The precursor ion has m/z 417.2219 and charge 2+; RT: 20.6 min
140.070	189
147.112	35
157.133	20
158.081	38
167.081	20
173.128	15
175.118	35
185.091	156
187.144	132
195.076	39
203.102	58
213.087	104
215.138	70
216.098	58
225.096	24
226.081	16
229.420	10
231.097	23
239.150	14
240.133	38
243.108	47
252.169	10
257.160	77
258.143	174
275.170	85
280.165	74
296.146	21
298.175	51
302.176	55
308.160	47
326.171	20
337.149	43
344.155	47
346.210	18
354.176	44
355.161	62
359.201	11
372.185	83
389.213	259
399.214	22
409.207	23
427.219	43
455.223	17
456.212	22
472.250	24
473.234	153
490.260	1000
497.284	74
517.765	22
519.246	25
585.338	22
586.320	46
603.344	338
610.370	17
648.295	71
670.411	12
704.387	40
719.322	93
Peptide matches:
* ETITNQK (99%)
Theoretical neutral mass: 832.4290 Da
Error: +0.2 ppm
Share of listed intensity explained: 68%
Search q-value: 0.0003
Precursor neutral mass: 832.429 Da
Stretches of unproven order: none
Peak labels: 147.112 is y1, 187.144 is internal TI-28, 203.102 is a2, 213.087 is b2-18, 215.138 is internal TI, 216.098 is internal TN, 231.097 is b2, 243.108 is internal NQ, 257.160 is y2-18, 258.143 is y2-17, 275.170 is y2, 302.176 is y5(2+), 326.171 is b3-18, 344.155 is internal TNQ, 372.185 is y3-17, 389.213 is y3, 427.219 is b4-18, 472.250 is y4-18, 473.234 is y4-17, 490.260 is y4, 585.338 is y5-18, 586.320 is y5-17, 603.344 is y5, 704.387 is y6

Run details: Source species: Arabidopsis thaliana. Proteins were digested with trypsin.